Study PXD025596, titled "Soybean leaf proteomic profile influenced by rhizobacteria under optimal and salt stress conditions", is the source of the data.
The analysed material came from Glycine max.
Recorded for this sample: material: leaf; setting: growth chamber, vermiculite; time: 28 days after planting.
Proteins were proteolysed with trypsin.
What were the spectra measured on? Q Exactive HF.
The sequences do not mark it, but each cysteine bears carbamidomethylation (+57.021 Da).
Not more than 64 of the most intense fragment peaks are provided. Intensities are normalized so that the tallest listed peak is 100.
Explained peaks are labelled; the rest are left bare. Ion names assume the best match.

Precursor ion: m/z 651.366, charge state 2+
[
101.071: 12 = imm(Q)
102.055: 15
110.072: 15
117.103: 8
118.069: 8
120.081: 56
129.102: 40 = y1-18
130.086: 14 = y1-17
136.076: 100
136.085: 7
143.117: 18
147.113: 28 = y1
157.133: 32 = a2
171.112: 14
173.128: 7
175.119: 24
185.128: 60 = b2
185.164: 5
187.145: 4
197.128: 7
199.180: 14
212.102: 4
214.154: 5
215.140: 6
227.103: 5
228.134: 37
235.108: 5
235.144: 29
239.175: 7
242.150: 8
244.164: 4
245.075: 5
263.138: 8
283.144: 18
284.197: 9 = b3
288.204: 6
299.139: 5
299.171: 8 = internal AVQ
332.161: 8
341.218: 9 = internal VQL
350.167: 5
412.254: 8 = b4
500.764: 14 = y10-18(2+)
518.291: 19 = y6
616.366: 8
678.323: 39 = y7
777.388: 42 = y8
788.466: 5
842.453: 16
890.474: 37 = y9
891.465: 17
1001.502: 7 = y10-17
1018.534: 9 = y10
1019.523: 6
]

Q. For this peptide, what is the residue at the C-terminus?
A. K, that is, lysine.

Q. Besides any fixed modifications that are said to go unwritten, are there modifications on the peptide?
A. The answer is no.

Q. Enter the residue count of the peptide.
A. Length: 13 residues.

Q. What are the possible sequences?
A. LAVQLVCGGSGIK [0.99]

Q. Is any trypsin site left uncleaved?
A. Missed sites: 0.

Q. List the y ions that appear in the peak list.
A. y1, y6, y7, y8, y9 and y10.